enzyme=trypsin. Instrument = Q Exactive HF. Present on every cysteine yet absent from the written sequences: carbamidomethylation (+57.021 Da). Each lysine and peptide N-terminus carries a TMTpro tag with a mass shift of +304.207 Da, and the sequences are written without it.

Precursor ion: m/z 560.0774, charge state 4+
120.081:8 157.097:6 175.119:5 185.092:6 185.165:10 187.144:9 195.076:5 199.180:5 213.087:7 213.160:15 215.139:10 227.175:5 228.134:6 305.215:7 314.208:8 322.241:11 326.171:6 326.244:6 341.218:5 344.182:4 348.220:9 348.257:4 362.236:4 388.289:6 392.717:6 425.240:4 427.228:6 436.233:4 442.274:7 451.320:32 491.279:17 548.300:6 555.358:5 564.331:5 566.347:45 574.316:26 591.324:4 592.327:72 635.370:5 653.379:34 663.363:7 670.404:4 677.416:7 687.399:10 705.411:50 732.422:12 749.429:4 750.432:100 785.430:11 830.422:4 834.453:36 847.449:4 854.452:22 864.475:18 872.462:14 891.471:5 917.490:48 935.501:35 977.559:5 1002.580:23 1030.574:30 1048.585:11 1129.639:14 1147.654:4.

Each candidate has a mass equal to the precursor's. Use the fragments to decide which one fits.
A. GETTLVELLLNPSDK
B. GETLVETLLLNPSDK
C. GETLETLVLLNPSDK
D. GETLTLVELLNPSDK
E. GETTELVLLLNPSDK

GETLETLVLLNPSDK, option C.

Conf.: 0.99
Peak annotations: 157.097 (internal PS-28); 185.092 (internal PS); 185.165 (internal LV-28); 187.144 (internal TL-28); 199.180 (internal LL-28); 213.160 (internal LV); 215.139 (internal TL); 227.175 (internal LL); 228.134 (internal LN); 305.215 (cleaved tag); 314.208 (internal TLV); 326.171 (internal ETL-18); 326.244 (internal LVL); 341.218 (internal LLN); 344.182 (internal ETL); 362.236 (b1); 451.320 (y1); 491.279 (b2); 564.331 (a3); 566.347 (y2); 574.316 (b3-18); 592.327 (b3); 635.370 (y3-18); 653.379 (y3); 677.416 (a4); 687.399 (b4-18); 705.411 (b4); 732.422 (y4-18); 750.432 (y4); 834.453 (b5); 847.449 (y5-17); 864.475 (y5); 917.490 (b6-18); 935.501 (b6); 977.559 (y6); 1030.574 (b7-18); 1048.585 (b7); 1129.639 (b8-18); 1147.654 (b8)